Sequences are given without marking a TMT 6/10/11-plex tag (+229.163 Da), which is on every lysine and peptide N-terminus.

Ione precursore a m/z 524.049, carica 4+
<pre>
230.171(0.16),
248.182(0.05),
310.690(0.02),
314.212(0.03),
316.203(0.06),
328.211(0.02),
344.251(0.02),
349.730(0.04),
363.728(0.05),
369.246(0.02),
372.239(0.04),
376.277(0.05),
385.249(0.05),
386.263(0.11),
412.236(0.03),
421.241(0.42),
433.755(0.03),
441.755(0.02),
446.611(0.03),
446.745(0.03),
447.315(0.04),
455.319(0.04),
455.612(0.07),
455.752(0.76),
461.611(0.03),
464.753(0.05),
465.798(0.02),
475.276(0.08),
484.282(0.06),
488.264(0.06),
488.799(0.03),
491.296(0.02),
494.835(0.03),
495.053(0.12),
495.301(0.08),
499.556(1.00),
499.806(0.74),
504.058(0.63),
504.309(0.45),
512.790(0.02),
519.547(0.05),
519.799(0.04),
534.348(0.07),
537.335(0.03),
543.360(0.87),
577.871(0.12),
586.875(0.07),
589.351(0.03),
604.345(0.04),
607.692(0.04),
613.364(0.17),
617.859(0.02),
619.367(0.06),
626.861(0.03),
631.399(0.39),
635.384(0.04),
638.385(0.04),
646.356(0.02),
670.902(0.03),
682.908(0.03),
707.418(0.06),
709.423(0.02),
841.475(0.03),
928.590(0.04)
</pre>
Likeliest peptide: RPATADS(+79.97)PKPSAK
Match confidence: secure, 99%
Also possible: none found
Formula: C80[13C]12H157N21[15N]3O28P
Calculated mass: 2092.1650 Da
From protein: Protein ENL (MLLT1, Q03111)
Protein positions: 286-298
Protein's organism: Homo sapiens
Order not shown by the fragments: R1-T4
Interpreted peaks:
<pre>
230.171(0.16) intact tag,
248.182(0.05) ?,
310.690(0.02) ?,
314.212(0.03) ?,
316.203(0.06) y4^2,
328.211(0.02) b4^2,
344.251(0.02) ?,
349.730(0.04) ?,
363.728(0.05) b5^2,
369.246(0.02) ?,
372.239(0.04) ?,
376.277(0.05) y1,
385.249(0.05) ?,
386.263(0.11) ?,
412.236(0.03) b6-18^2,
421.241(0.42) b6^2,
433.755(0.03) ?,
441.755(0.02) ?,
446.611(0.03) ?,
446.745(0.03) ?,
447.315(0.04) y2,
455.319(0.04) int. PK,
455.612(0.07) ?,
455.752(0.76) b7-98^2,
461.611(0.03) ?,
464.753(0.05) ?,
465.798(0.02) ?,
475.276(0.08) ?,
484.282(0.06) ?,
488.264(0.06) b9^3,
488.799(0.03) ?,
491.296(0.02) ?,
494.835(0.03) y5^2,
495.053(0.12) ?,
495.301(0.08) ?,
499.556(1.00) p-98^4,
499.806(0.74) p-98^4 13C,
504.058(0.63) ?,
504.309(0.45) ?,
512.790(0.02) ?,
519.547(0.05) p-18^4,
519.799(0.04) p-17^4,
534.348(0.07) y3,
537.335(0.03) b3-17,
543.360(0.87) y6^2,
577.871(0.12) y7-98^2,
586.875(0.07) ?,
589.351(0.03) ?,
604.345(0.04) ?,
607.692(0.04) ?,
613.364(0.17) ?,
617.859(0.02) y7-18^2,
619.367(0.06) ?,
626.861(0.03) y7^2,
631.399(0.39) y4,
635.384(0.04) y8-98^2,
638.385(0.04) b4-17,
646.356(0.02) ?,
670.902(0.03) y9-98^2,
682.908(0.03) b9-98^2,
707.418(0.06) ?,
709.423(0.02) b5-17,
841.475(0.03) b6,
928.590(0.04) ?
</pre>

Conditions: This sample is of Homo sapiens origin. The study compares two structurally related multi-kinase inhibitors, foretinib and cabozantinib, in lung cancer cells to explain their different anticancer activity. This dataset holds IMAC phosphoproteomics of H1155 cells treated with either drug or DMSO in duplicate, with all six samples combined in one TMT 6-plex pool and split into fractions. Sample conditions: strain: NCI-H1155; material: cells; health: lung cancer cell line; dose: 1 µM; time: 3 h; extract: IMAC phosphopeptide enrichment; tmt channels: DMSO vehicle, foretinib, cabozantinib (duplicates each). Proteins were cut into peptides with trypsin. The mass spectrometer used for acquisition was Q Exactive.